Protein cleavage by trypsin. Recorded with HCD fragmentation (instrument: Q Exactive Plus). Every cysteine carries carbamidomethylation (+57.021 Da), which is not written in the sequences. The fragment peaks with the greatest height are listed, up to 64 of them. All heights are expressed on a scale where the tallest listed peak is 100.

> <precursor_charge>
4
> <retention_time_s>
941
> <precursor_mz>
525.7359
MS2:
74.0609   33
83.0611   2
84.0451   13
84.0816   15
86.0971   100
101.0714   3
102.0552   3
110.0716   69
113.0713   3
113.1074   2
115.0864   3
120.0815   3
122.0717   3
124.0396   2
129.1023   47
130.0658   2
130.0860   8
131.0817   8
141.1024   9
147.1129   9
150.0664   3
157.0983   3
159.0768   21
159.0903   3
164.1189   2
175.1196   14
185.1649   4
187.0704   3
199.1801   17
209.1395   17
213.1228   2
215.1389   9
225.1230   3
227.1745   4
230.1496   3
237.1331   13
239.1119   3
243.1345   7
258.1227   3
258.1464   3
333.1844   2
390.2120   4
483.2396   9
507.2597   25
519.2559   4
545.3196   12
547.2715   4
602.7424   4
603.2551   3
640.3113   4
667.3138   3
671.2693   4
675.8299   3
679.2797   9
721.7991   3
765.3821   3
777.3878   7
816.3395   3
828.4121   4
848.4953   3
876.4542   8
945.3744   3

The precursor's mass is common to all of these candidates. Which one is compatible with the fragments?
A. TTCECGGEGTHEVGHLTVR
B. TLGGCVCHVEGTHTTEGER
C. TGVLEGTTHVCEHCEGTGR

C (TGVLEGTTHVCEHCEGTGR). How many b and y ions does each candidate match? 1 for A, 2 for B and 12 for C.

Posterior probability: 0.99
What each peak is: {"74.0609": "a1", "84.0451": "immonium E-H2O", "86.0971": "immonium L/I", "102.0552": "immonium E", "110.0716": "immonium H", "129.1023": "internal-GV-CO", "131.0817": "a2", "157.0983": "internal-GV", "159.0768": "b2", "175.1196": "y1", "187.0704": "internal-EG", "209.1395": "internal-HV-CO", "215.1389": "internal-LE-CO", "225.1230": "internal-LE-H2O", "230.1496": "a3", "237.1331": "internal-HV", "239.1119": "internal-TH", "243.1345": "internal-LE", "258.1464": "b3", "333.1844": "y3", "390.2120": "y4", "519.2559": "y5", "602.7424": "y10++", "671.2693": "y11++", "679.2797": "y6", "721.7991": "y12++", "816.3395": "y7", "945.3744": "y8"}